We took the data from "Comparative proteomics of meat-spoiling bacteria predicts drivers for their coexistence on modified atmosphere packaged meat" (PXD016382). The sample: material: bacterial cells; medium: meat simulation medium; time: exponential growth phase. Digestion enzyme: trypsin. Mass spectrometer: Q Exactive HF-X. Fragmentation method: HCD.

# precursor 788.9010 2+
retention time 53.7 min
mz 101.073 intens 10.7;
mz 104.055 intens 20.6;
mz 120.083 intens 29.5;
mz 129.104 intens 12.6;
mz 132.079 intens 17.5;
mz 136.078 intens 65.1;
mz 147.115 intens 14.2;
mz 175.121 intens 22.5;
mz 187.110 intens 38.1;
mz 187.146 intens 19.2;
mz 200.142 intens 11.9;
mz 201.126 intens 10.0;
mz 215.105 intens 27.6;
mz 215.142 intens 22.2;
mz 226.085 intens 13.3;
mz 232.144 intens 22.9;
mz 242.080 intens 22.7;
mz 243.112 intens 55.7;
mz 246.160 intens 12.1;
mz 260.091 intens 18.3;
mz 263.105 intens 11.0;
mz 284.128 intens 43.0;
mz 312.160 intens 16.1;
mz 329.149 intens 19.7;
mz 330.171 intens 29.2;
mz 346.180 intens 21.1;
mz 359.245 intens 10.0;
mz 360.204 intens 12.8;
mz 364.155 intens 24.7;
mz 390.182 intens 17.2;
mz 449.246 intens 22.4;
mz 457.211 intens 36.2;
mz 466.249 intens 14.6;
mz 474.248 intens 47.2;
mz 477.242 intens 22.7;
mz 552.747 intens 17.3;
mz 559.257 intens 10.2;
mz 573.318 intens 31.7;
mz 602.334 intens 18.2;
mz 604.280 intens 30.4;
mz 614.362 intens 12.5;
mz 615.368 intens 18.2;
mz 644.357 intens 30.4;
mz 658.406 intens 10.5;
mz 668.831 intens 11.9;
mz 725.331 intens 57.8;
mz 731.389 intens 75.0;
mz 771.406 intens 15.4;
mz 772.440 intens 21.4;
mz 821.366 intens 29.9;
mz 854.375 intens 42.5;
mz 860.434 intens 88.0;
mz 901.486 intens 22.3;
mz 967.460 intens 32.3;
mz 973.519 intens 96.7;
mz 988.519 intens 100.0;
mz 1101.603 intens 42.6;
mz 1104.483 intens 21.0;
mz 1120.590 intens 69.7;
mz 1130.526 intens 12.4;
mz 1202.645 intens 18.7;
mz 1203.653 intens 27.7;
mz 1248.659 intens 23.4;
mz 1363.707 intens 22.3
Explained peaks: 175.121: y1; 232.144: y2; 360.204: y3; 474.248: y4; 573.318: y5; 644.357: y6; 731.389: y7; 860.434: y8; 973.519: y9; 1120.590: y10; 1248.659: y11; 215.105: b2; 329.149: b3; 457.211: b4; 604.280: b5; 187.110: a2; 390.182: internal-NQF; 101.073: immonium Q; 120.083: immonium F
Sequence: DVNQFLESAVNQGR
P(correct): 0.99
Mods: none; Matched intensity: 40%; Backbone bonds with an ion: 12 of 13; From protein: Helicase SNF2 (CKN69_09400, A0A7Z8CYR9); Taxon: Carnobacterium divergens; Observed mass: 1575.787 Da; Order not fixed by the main ion series: D1-V2
Likely co-fragmented peptide: ITDFLSENAEVIAR (2+, m/z 789.42): 215.142: b2; 246.160: y2; 330.171: b3; 359.245: y3; 477.242: b4; 772.440: y7; 901.486: y8; 988.519: y9; 1101.603: y10; 1363.707: y12